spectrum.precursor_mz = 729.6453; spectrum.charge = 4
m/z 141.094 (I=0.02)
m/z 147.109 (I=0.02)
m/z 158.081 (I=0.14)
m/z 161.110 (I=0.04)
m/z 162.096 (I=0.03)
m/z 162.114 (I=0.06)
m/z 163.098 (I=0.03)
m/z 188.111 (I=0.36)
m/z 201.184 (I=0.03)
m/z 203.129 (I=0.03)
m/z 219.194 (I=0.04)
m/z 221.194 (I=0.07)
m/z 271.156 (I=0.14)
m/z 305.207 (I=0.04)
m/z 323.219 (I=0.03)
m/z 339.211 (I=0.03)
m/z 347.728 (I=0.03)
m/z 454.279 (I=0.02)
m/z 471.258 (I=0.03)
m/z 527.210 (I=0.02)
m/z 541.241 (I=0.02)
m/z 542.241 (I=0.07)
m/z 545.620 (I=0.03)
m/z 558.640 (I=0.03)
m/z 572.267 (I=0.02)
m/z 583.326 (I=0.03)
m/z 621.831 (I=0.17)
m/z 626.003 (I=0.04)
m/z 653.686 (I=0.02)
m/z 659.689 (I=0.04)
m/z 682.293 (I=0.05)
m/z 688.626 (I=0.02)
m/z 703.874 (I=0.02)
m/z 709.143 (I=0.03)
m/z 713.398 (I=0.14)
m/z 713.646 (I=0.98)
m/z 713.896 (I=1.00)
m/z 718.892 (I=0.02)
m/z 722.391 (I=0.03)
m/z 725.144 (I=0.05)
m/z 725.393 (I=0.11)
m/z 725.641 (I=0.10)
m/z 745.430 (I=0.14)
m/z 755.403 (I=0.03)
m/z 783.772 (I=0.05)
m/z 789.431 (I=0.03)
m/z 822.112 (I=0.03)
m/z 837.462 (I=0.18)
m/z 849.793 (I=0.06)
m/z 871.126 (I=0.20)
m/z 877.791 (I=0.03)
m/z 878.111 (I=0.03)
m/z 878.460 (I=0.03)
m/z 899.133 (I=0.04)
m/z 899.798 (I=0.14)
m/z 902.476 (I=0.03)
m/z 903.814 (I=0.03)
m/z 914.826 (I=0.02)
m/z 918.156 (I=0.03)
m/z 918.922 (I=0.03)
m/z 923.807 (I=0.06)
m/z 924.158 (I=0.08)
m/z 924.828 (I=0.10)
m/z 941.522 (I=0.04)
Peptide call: (+304.21)-M(+15.99)DDK(+304.21)QPGIYYVTGESK(+304.21)R, high
Monoisotopic mass: 2914.5627 Da; Mass error: -3.6 ppm; Bonds covered: 6 of 16; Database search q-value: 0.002; Protein: Heat shock protein 90 (Q5DK78)
Peak identities: 347.728 is y3 2+; 703.874 is y9 2+; 837.462 is y12 2+; 558.640 is y12 3+; 745.430 is y14 3+; 783.772 is y15 3+; 822.112 is y16 3+; 682.293 is b3; 621.831 is b5 2+; 755.403 is b8 2+; 339.211 is y3-NH3 2+; 713.646 is p-CH4SO 4+; 725.144 is p-H2O 4+; 725.393 is p-NH3 4+; 713.896 is p-CH4SO 4+ isotope; 725.641 is p-NH3 4+ isotope

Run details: Sampled organism(s): Phaeodactylum tricornutum. The sample: material: cells. Proteins were proteolysed with trypsin. Instrument | LTQ Orbitrap Velos.